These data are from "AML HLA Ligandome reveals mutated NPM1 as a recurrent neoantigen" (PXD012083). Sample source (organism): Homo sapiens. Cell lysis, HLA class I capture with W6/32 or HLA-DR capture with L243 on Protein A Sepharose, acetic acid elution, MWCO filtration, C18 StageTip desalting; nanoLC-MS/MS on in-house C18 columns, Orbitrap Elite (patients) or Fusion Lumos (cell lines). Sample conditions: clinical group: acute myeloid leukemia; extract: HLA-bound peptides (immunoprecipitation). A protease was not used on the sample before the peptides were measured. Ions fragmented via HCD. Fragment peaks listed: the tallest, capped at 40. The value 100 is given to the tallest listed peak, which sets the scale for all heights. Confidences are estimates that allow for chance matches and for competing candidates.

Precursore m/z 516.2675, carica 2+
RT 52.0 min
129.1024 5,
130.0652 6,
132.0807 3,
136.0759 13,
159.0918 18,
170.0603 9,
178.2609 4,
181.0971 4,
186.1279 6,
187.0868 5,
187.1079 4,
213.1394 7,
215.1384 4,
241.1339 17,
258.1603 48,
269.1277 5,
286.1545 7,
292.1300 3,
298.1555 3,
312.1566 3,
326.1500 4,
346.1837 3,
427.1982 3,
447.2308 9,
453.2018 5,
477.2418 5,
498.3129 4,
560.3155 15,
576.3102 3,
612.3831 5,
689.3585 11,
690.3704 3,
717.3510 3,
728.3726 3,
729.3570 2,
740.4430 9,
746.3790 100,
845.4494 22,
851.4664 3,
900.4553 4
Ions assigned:
y3 +NGR	346.1837
y4 +T	447.2308
y5 +L	560.3155
y6 +E	689.3585
y7 +G	746.3790
y8 +V	845.4494
b2 +WV	286.1545
y7-H2O	728.3726
y7-NH3	729.3570
a2	258.1603
int LT	215.1384
W immonium	159.0918
Match: WVGELTNGR 0.99
Chemical formula: C45H70N14O14; Calculated monoisotopic mass: 1030.5196 Da; Precursor error: +0.8 ppm; Bonds covered: 6 of 8; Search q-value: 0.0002; Taxon: Homo sapiens; Stretches of unproven order: N7-R9